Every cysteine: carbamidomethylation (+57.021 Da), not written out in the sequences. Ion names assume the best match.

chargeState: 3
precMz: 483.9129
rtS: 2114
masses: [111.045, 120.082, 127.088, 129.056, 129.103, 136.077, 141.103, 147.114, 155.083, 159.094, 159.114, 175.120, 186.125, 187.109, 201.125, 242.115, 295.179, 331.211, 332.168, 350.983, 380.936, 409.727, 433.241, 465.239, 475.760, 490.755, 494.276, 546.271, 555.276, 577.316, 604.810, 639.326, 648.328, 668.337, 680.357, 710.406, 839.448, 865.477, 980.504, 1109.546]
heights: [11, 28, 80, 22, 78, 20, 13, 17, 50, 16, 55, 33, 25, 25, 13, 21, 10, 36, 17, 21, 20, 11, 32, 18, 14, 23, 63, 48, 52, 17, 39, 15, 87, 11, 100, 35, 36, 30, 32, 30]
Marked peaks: 127.088 (a(2)), 136.077 (Y immonium), 155.083 (b(2)), 159.094 (W immonium), 159.114 (internal-SV-CO), 175.120 (y(1)), 186.125 (internal-GK), 187.109 (internal-SV), 242.115 (b(3)), 331.211 (y(3)), 332.168 (y(5)-NH3^2), 433.241 (y(7)^2), 490.755 (y(8)^2), 494.276 (y(4)), 546.271 (y(9)-H2O^2), 555.276 (y(9)^2), 604.810 (y(10)^2), 639.326 (y(11)-H2O^2), 648.328 (y(11)^2), 680.357 (y(5)), 865.477 (y(7)), 980.504 (y(8)), 1109.546 (y(9))
Leading candidate: GPSVEDGKWYGVR (near certain, 99%)
Modifications: none
Explained intensity: 71%
Bonds covered: 9 of 12
Observed mass: 1448.717 Da
Residues whose order the peaks leave open: G1-P2, G7-K8, G11-V12

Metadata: The specimen is from Homo sapiens. The peptides come from proteins digested with trypsin. MS2 fragmentation method: HCD.